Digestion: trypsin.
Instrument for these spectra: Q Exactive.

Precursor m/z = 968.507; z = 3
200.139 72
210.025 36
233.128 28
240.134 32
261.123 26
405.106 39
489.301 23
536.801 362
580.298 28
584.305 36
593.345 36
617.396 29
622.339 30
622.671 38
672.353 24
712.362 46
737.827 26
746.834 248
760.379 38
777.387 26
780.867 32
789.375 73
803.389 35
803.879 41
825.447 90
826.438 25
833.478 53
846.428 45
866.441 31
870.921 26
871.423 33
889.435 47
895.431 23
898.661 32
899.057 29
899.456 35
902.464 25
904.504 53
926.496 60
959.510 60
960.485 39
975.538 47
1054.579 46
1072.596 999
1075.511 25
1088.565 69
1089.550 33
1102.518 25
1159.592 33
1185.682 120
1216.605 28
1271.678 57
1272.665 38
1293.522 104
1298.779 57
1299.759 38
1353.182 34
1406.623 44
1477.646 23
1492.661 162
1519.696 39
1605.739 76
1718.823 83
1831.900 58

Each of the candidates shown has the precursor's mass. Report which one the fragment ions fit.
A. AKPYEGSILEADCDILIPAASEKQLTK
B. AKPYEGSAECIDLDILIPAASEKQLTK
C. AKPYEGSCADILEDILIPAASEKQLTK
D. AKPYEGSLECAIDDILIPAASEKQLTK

Best fit: A
How many b and y ions match? 21 for A, 17 for B, 17 for C and 18 for D.

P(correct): 99%
Interpreted peaks:
| m/z | ion |
|---|---|
| 200.139 | b(2) |
| 233.128 | int(PY-CO) |
| 240.134 | int(PAA) |
| 261.123 | int(PY) |
| 405.106 | int(ADCD) |
| 489.301 | y(4) |
| 536.801 | y(10)++ |
| 580.298 | b(11)++ |
| 584.305 | int(PAASEK) |
| 593.345 | y(11)++ |
| 617.396 | y(5) |
| 737.827 | b(14)-H2O++ |
| 746.834 | b(14)++ |
| 833.478 | y(7) |
| 846.428 | b(8) |
| 904.504 | y(8) |
| 959.510 | b(9) |
| 975.538 | y(9) |
| 1054.579 | y(10)-H2O |
| 1072.596 | y(10) |
| 1088.565 | b(10) |
| 1159.592 | b(11) |
| 1185.682 | y(11) |
| 1298.779 | y(12) |
| 1492.661 | b(14) |
| 1605.739 | b(15) |
| 1718.823 | b(16) |
| 1831.900 | b(17) |